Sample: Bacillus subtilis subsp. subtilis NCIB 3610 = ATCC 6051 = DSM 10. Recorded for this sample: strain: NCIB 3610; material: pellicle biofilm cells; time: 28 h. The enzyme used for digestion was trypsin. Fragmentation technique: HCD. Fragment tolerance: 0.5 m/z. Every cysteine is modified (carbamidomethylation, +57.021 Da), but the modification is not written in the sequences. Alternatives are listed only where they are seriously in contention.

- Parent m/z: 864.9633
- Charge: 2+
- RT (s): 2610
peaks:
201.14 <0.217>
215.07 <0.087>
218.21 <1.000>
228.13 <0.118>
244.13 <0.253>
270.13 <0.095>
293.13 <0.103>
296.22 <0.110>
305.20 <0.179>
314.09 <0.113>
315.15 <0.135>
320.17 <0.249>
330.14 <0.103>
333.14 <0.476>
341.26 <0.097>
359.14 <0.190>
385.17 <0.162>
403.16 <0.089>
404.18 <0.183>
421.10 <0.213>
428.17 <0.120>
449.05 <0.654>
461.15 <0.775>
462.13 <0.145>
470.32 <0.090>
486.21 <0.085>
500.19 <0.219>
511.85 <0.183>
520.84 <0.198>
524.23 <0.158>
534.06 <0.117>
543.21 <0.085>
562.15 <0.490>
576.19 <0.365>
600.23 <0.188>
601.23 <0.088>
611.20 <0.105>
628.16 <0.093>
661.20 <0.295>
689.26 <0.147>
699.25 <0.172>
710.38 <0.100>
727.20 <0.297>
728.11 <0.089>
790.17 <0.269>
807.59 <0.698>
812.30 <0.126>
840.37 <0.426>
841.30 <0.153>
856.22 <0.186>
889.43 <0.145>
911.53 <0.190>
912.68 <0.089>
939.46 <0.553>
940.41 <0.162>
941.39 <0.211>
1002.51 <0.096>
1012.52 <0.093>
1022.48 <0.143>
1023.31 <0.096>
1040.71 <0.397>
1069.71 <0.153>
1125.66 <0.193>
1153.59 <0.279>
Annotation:
218.21: y2 +AK
333.14: y3 +D
404.18: y4 +A
461.15: y5 +G
576.19: y6 +D
689.26: y7 +I
889.43: y9 +VT
1002.51: y10 +I
807.59: y15 2+
385.17: b3 +DLR
500.19: b4 +D
628.16: b5 +Q
727.20: b6 +V
840.37: b7 +I
939.46: b8 +V
1153.59: b10 +TI
315.15: y3-H2O
611.20: b5-NH3
710.38: b6-NH3
1022.48: b9-H2O
600.23: a5
812.30: a7
1012.52: a9
201.14: a2 or y2-NH3
462.13: y5 M+1
728.11: b6 M+1
841.30: b7 M+1
940.41: b8 M+1
1023.31: b9-H2O M+1
Rank 1: DLRDQVIVTIDGADAK
How sure: very strong, 99%
Chemical formula: C73H125N21O27
Mass error: +3.9 ppm
Share of listed intensity explained: 54%
Bonds covered: 13 of 15